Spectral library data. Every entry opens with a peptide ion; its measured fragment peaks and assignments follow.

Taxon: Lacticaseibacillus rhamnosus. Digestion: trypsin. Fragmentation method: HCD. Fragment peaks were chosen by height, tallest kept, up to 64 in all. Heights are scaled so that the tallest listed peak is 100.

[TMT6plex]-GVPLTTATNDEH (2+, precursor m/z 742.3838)
110.071, 38 <imm H>
122.817, 4
122.822, 3
122.831, 3
151.641, 3
152.073, 3
156.077, 100 <y1>
190.359, 3
191.899, 3
191.917, 4
191.927, 5
228.889, 8
230.077, 3 <ND internal>
230.170, 8 <tag ion>
249.098, 9
250.633, 3
250.675, 5
250.711, 4
267.109, 19 <y2-H2O>
285.119, 10 <y2>
287.191, 13 <b1>
312.191, 3 <PLT internal>
331.364, 3
341.191, 3
358.265, 20 <a2>
381.739, 7
386.260, 43 <b2>
390.746, 6
400.145, 6 <y3>
402.161, 3 <ATND internal>
426.264, 4
487.310, 3
487.353, 5
491.238, 3
491.301, 5
491.347, 3
491.442, 3
514.190, 9 <y4>
568.402, 7 <a4>
596.397, 14 <b4>
600.327, 3
615.236, 7 <y5>
686.271, 3 <y6>
697.446, 12 <b5>
733.376, 3 <p-H2O 2+>
733.877, 15 <p-NH3 2+>
761.480, 7
767.619, 4
767.694, 13
767.890, 4
798.495, 13 <b6>
837.814, 3
869.532, 9 <b7>
970.582, 3 <b8>
971.584, 4 <b8 isotope>
1084.613, 4 <b9>
1098.503, 6 <y10>
1199.646, 11 <b10>
1200.644, 13 <b10 isotope>
1301.683, 4
1325.392, 5
1328.688, 10 <b11>
1329.685, 16 <b11 isotope>
1411.373, 3
Conf.: high

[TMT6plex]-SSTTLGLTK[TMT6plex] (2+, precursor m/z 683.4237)
110.071, 5
122.828, 9
134.302, 7
138.502, 4
151.638, 6
151.646, 4
170.637, 4
175.119, 5
175.156, 5
188.159, 5
190.360, 7
190.388, 5
191.904, 7
191.914, 5
191.924, 13
191.969, 4
228.893, 14
230.170, 58 <tag ion>
250.655, 5
250.670, 12
289.207, 6 <a1>
317.202, 12 <b1>
347.435, 5
376.244, 6 <a2>
376.276, 24 <y1>
404.234, 11 <b2>
429.116, 4
477.285, 7 <a3>
477.322, 24 <y2>
486.765, 4
487.336, 9
491.294, 8
491.343, 12
505.282, 12 <b3>
588.318, 5 <b4-H2O>
590.410, 6 <y3>
606.329, 24 <b4>
647.430, 33 <y4>
653.129, 5
661.409, 22
674.418, 24 <p-H2O 2+>
719.412, 22 <b5>
732.666, 4
760.514, 10 <y5>
761.431, 13
767.506, 4
767.612, 7
767.689, 25
776.436, 16 <b6>
861.556, 12 <y6>
872.415, 4
889.518, 13 <b7>
946.038, 5
962.605, 8 <y7>
990.572, 8 <b8>
1049.645, 7 <y8>
1114.533, 4
1136.668, 14
1160.678, 5
1190.685, 8
1207.711, 53
1208.710, 100
1325.785, 5
1353.684, 8
Conf.: high

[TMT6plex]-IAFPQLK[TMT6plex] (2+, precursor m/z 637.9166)
122.840, 6
122.845, 11
122.854, 7
148.678, 5
150.644, 4
151.661, 9
175.806, 5
176.160, 8
190.363, 10
191.914, 7
191.937, 11
191.948, 10
191.966, 7
195.683, 6
207.525, 4
226.118, 6 <PQ internal>
228.894, 18
230.170, 83 <tag ion>
250.657, 7
250.692, 9
250.708, 14
275.361, 5
315.258, 31 <a1>
323.325, 5
343.254, 50 <b1>
357.738, 11 <y4 2+>
376.277, 32 <y1>
386.296, 7 <a2>
414.291, 62 <b2>
487.328, 20
489.360, 13 <y2>
491.269, 8
491.360, 16
491.402, 10
492.266, 10
533.365, 8 <a3>
557.346, 11
559.348, 5
560.360, 5
561.360, 63 <b3>
617.421, 7 <y3>
628.914, 7 <p-H2O 2+>
709.788, 6
714.472, 100 <y4>
761.490, 10
767.555, 6
767.738, 22
767.821, 13
775.457, 8
786.469, 11 <b5>
853.126, 5
861.538, 32 <y5>
899.548, 6 <b6>
900.559, 6
932.576, 36 <y6>
1045.664, 8
1049.151, 7
1099.691, 6
1116.696, 39
1117.697, 97
1137.458, 7
1161.167, 6
Conf.: high

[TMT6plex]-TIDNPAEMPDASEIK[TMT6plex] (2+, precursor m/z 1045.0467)
116.173, 7
122.832, 5
122.843, 4
122.849, 4
122.857, 6
151.642, 5
151.677, 5
190.325, 4
190.347, 6
190.375, 4
191.893, 5
191.940, 8
191.952, 8
191.968, 8
228.886, 18
230.170, 23 <tag ion>
250.677, 4
250.695, 5
250.711, 8
250.736, 8
331.218, 9 <b1>
376.276, 13 <y1>
473.255, 7
487.268, 7
489.359, 9 <y2>
491.351, 6
491.401, 9
491.466, 5
559.330, 27 <b3>
586.338, 6
618.403, 5 <y3>
629.418, 12
673.370, 14 <b4>
687.356, 4
715.379, 5
761.374, 11
767.625, 5
767.800, 15
767.935, 7
776.472, 12 <y5>
970.502, 14 <b7>
988.550, 20 <y7>
1004.535, 8
1013.075, 23
1013.544, 100
1036.040, 7 <p-H2O 2+>
1036.541, 13 <p-NH3 2+>
1037.024, 16
1101.543, 11 <b8>
1119.587, 6 <y8>
1120.596, 9
1127.589, 6
1226.666, 5
1325.582, 10
1353.546, 6
1411.388, 5
1416.720, 9 <y11>
1440.747, 6
1530.756, 5 <y12>
1531.766, 8 <y12 isotope>
1868.958, 9
1931.959, 9
2032.511, 4
2043.594, 5
Conf.: high

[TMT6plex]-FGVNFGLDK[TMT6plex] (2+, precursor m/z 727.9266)
120.080, 11 <imm F>
122.795, 18
122.808, 19
122.813, 17
122.823, 20
150.200, 14
150.418, 12
151.614, 19
151.622, 13
151.636, 13
172.448, 11
176.160, 12
190.335, 19
191.863, 16
191.887, 23
191.898, 17
191.916, 14
201.988, 11
213.998, 13
228.891, 46
230.170, 64 <tag ion>
241.156, 12
248.604, 18
250.590, 14
250.626, 28
250.642, 16
250.671, 22
298.827, 12
321.893, 12
349.243, 12 <a1>
376.276, 85 <y1>
377.239, 27 <b1>
434.260, 25 <b2>
487.220, 28
487.262, 21
487.797, 11
491.129, 18
491.232, 45
491.352, 15
493.884, 13
502.875, 11
505.332, 14 <a3>
516.179, 14
533.282, 11
533.330, 27 <b3>
543.367, 15
634.624, 15
641.353, 14
647.370, 24 <b4>
661.409, 31 <y4>
706.318, 12
719.408, 16 <p-NH3 2+>
761.284, 19
761.370, 19
767.537, 61
808.476, 22 <y5>
1078.610, 38 <y8>
1079.573, 30 <b8>
1225.671, 19
1296.713, 32
1297.717, 100
1325.179, 21
1353.506, 18
1427.880, 16
Conf.: high